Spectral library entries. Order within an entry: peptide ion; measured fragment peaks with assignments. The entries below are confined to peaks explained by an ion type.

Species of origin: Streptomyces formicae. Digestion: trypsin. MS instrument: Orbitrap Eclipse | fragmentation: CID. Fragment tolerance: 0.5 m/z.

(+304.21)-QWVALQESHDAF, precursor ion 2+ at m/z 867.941
489.2  30.8 y4
576.2  44.0 y5
619.3  17.1 b2
705.4  18.8 y6
718.4  53.9 b3
719.3  16.2 b3 isotope
749.8  88.5 b10^2+
785.4  47.4 b11^2+
789.5  46.1 b4
790.4  22.2 b4 isotope
816.4  21.9 y7-NH3
833.5  100.0 y7
902.6  37.9 b5
1017.4  22.1 y9
1030.6  28.2 b6
1159.7  38.1 b7
1246.6  48.7 b8
Estimated confidence: 99%

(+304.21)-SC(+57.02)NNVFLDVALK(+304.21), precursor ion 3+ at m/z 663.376
451.3  83.2 y1
452.3  9.3 y1 isotope
513.8  9.6 b6^2+
564.5  39.4 y2
565.4  9.2 y2 isotope
570.3  9.2 b7^2+
605.3  10.9 y8^2+
627.7  8.4 b8^2+
635.5  22.0 y3
636.4  9.9 y3 isotope
677.4  29.4 b9^2+
713.0  100.0 b10^2+
734.4  8.6 y4
769.4  53.5 b11^2+
879.4  10.0 b5
Estimated confidence: 99%